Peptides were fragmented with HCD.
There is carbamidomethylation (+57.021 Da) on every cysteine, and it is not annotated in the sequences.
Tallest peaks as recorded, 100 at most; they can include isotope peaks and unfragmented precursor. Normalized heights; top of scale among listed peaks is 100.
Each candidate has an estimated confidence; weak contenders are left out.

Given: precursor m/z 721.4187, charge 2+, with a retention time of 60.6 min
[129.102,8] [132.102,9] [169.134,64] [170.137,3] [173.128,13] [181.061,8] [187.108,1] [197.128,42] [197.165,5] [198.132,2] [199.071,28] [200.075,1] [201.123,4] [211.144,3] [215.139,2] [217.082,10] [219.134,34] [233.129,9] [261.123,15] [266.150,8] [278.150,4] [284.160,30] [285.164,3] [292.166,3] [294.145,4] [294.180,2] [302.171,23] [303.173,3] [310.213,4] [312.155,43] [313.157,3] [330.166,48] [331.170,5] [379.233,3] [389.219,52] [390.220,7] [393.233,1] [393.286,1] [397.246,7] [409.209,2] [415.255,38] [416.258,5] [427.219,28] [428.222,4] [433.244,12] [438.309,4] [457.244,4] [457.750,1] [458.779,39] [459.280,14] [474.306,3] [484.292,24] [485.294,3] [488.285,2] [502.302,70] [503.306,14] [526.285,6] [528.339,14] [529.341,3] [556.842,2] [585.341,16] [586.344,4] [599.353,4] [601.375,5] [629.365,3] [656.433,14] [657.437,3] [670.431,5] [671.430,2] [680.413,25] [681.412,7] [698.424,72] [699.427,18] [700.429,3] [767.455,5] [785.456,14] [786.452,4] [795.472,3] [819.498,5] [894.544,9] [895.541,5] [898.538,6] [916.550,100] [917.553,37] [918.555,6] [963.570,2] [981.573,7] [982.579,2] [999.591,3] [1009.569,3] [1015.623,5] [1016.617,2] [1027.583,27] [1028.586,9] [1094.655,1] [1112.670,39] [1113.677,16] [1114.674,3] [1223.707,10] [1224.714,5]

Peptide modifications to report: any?
Yes. To report: acetylation on the N-terminus.

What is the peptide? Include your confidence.
[+42.0106]-SSLPVPYKLPVSL
Estimated confidence: secure
Alternatives: n/a

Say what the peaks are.
y8 (916.550), int. PVPYKL (698.424), int. PYKL (502.302), int. PV-CO (169.134), int. PYK (389.219), b3 (330.166), b3-H2O (312.155), int. PV (197.128), y8++ (458.779), y10 (1112.670), y4 (415.255), y8 isotope (917.553), y2 (219.134), int. PVS (284.160), b4 (427.219), b2-H2O (199.071), b9 (1027.583), a3 (302.171), int. PVPYKL isotope (699.427), y10 isotope (1113.677), int. PVPYK (585.341), int. PY (261.123), y5 (528.339), int. PYKL isotope (503.306), y6 (656.433), y8++ isotope (459.280), b11 (1223.707), b2 (217.082), int. PY-CO (233.129), b9 isotope (1028.586), y1 (132.102), int. PVS-H2O (266.150), int. PYK isotope (390.220), y4-H2O (397.246), y8 2nd isotope (918.555), y8-H2O (898.538), b5 (526.285), y9 (1015.623), y7 (819.498), b11 isotope (1224.714), b3 isotope (331.170), y4 isotope (416.258), y2-H2O (201.123), int. PYKLP (599.353), int. LPV (310.213), int. KLPV (438.309), int. PVPY (457.244), int. PVPYK isotope (586.344), b4 isotope (428.222), int. PV-CO isotope (170.137), int. LP (211.144), y6 isotope (657.437), b3-H2O isotope (313.157), int. PVS isotope (285.164), a3 isotope (303.173), b9-H2O (1009.569), int. PVPYKL 2nd isotope (700.429), y5 isotope (529.341), y10 2nd isotope (1114.674), int. YK (292.166), a9 (999.591), int. PV isotope (198.132), y10++ (556.842), int. VPYK (488.285), b4-H2O (409.209), int. PVP (294.180), b2-H2O isotope (200.075), y10-H2O (1094.655), int. VS (187.108)

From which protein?
Galactoside-binding soluble lectin 13 (LGALS13, Q9UHV8), residues 2 to 14.

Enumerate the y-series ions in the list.
y1, y2, y4, y5, y6, y7, y8, y9 and y10.

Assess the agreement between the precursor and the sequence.
Using the theoretical m/z of 721.4187, one obtains an error of 0.0 ppm.

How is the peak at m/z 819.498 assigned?
m/z 819.498 = y7; the last 7 residues (YKLPVSL), charge 1+.